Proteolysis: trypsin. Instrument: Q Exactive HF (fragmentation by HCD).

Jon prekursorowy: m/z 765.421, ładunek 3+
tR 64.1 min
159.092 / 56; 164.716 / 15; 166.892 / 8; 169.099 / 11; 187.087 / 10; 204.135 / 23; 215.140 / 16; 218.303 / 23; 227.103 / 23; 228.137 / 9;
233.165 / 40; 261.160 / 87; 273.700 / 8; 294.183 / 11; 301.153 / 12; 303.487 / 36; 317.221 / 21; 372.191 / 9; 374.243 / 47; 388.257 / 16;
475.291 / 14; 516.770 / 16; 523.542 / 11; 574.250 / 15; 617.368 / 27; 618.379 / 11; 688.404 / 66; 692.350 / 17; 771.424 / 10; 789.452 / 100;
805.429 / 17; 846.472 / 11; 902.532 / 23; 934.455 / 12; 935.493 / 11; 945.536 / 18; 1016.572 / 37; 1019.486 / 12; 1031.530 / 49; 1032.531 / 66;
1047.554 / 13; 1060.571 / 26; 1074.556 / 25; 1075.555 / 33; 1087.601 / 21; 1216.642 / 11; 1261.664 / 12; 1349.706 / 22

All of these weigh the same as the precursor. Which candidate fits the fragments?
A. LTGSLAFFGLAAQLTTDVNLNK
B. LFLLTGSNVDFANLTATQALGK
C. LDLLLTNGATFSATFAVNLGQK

Candidate B, LFLLTGSNVDFANLTATQALGK. Ion matches (b and y): 5 for A, 15 for B and 0 for C.

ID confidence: 99%
Ions assigned: y8 = 789.45, b2 = 261.16, y7 = 688.40, b3 = 374.24, a2 = 233.17, y10 = 1016.57, y6 = 617.37, b10 = 1060.57, y9 = 902.53, y2 = 204.14, y13 = 1349.71, y3 = 317.22, y11 = 1087.60, b9 = 945.54, y4 = 388.26, int LT = 215.14, int FLLT = 475.29, b12-NH3 = 1261.66, int SNV = 301.15, b8 = 846.47, y8-H2O = 771.42, int NL = 228.14, int ATQA = 372.19